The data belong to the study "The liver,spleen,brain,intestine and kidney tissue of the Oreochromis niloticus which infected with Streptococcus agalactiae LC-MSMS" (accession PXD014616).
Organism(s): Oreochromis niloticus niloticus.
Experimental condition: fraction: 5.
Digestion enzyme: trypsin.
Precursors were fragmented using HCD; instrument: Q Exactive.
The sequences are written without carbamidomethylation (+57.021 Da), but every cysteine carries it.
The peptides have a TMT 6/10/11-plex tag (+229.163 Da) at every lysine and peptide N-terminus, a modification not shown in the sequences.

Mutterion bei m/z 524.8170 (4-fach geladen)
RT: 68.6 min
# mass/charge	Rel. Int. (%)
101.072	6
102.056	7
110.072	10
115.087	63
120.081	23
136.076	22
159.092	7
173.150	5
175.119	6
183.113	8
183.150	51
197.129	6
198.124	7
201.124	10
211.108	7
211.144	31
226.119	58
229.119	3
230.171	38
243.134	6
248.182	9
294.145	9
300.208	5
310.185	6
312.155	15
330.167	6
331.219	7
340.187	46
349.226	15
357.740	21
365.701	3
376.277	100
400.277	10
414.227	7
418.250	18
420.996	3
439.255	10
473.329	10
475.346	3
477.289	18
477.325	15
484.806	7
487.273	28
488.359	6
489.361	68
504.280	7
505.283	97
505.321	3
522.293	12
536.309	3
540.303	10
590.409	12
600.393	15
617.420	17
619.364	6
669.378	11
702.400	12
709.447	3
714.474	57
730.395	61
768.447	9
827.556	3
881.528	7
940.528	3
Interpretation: TSSPQPIEVTLPQIK (prob. 0.99)
Error: +4.5 ppm; Cleavages seen: 10 of 14; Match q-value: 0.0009; Stretches of unproven order: P4-Q5, P6-I7, E8-T10
Interpreted peaks: 101.07 (imm. Q); 102.06 (imm. E); 183.11 (int(VT-H2O)); 183.15 (int(PI-CO)); 198.12 (int(PQ-CO)); 201.12 (int(VT)); 211.11 (int(EV-H2O)); 211.14 (int(PI)); 226.12 (int(PQ)); 229.12 (int(EV)); 230.17 (tag ion); 243.13 (int(IE)); 312.16 (int(EVT-H2O)); 330.17 (int(EVT)); 331.22 (b1); 340.19 (int(PIE)); 349.23 (y4-NH3²⁺); 357.74 (y4²⁺); 376.28 (y1); 418.25 (b2); 439.26 (int(PIEV)); 477.29 (a3); 487.27 (b3-H2O); 489.36 (y2); 505.28 (b3); 540.30 (int(PIEVT)); 600.39 (y3-NH3); 617.42 (y3); 702.40 (a5); 714.47 (y4); 730.40 (b5); 827.56 (y5); 940.53 (b7)